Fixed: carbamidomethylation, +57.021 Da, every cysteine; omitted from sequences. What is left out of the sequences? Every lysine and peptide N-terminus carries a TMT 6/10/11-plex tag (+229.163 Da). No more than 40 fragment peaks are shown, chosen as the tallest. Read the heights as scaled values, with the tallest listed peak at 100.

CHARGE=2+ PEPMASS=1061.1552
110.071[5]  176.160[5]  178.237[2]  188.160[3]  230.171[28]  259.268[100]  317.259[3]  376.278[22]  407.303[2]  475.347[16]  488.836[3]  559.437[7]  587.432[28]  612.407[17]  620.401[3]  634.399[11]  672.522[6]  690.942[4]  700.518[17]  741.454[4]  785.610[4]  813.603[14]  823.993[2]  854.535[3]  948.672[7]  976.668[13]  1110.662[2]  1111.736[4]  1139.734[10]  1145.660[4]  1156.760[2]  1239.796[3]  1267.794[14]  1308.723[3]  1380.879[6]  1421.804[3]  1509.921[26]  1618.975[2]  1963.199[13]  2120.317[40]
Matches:
1. KIIYYQLEHVK - 99%
Mods: only the fixed ones; Formula: C93[13C]12H168N19[15N]3O23; Monoisotopic mass: 2120.2966 Da; Mass error: -0.4 ppm; Share of listed intensity explained: 61%; Protein: Spore coat protein B (cotB, P07789); Position in protein: 57-67; Taxon: Bacillus subtilis; Precursor neutral mass: 2120.296 Da; Order not fixed by the main ion series: none
Interpreted peaks: 376.278 y1, 475.347 y2, 612.407 y3, 741.454 y4, 854.535 y5, 1145.660 y7, 1308.723 y8, 1421.804 y9, 587.432 b1, 700.518 b2, 813.603 b3, 976.668 b4, 1139.734 b5, 1267.794 b6, 634.399 b6 2+, 1380.879 b7, 690.942 b7 2+, 1509.921 b8, 823.993 b9 2+, 559.437 a1, 672.522 a2, 785.610 a3, 948.672 a4, 1111.736 a5, 1239.796 a6, 110.071 H immonium, 230.171 intact tag

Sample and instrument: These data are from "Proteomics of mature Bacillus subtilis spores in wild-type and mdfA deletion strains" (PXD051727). Material from Bacillus subtilis PY79 was analysed. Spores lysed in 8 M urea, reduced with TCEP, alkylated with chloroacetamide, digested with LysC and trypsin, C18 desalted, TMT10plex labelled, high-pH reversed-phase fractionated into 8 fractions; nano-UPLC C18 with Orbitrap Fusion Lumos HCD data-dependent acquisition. The sample was digested using trypsin.